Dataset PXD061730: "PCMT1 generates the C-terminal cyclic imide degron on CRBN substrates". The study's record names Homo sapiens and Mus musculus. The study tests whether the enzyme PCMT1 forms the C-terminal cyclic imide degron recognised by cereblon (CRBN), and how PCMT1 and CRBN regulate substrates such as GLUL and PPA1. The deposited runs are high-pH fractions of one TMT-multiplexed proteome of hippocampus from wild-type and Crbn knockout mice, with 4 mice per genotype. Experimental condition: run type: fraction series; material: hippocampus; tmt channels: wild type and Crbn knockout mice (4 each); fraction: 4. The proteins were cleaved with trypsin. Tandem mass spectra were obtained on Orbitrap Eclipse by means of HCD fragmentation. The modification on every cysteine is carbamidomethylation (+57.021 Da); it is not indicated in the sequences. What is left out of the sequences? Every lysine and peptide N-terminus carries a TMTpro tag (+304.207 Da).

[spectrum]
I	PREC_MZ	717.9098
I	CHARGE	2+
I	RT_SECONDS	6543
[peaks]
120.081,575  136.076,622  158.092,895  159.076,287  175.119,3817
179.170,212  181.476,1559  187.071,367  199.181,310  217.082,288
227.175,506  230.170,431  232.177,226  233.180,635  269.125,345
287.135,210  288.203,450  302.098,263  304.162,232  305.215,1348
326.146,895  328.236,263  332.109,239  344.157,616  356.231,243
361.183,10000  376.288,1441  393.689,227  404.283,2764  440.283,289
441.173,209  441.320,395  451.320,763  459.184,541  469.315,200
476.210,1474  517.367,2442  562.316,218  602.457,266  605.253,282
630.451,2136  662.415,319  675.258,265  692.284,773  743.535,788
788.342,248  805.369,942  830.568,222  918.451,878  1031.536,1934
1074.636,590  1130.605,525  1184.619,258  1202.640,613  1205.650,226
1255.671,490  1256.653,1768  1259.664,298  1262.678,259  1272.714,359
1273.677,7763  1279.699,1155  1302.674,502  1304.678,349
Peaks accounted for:
ion	m/z
y1	175.12
y2	304.16
y3	361.18
y4	476.21
y5	605.25
y6	692.28
y7	805.37
y8	918.45
y9	1031.54
b1	404.28
b2	517.37
b3	630.45
b4	743.54
b5	830.57
b7	1074.64
y1-NH3	158.09
y2-NH3	287.14
y3-NH3	344.16
y4-NH3	459.18
y6-NH3	675.26
y7-NH3	788.34
a1	376.29
a3	602.46
internal-GE-CO	159.08
internal-GE	187.07
internal-LL-CO	199.18
internal-SE	217.08
internal-LL	227.18
internal-EN[Deamidated]G	302.10
internal-SEN[Deamidated]	332.11
intact tag	305.22
Leading candidate: VLLLSEN[Deamidated]GER 99%
Error: -0.0 ppm; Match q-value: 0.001; Species: Mus musculus; Measured neutral mass: 1433.805 Da; Residues the ladder does not order: none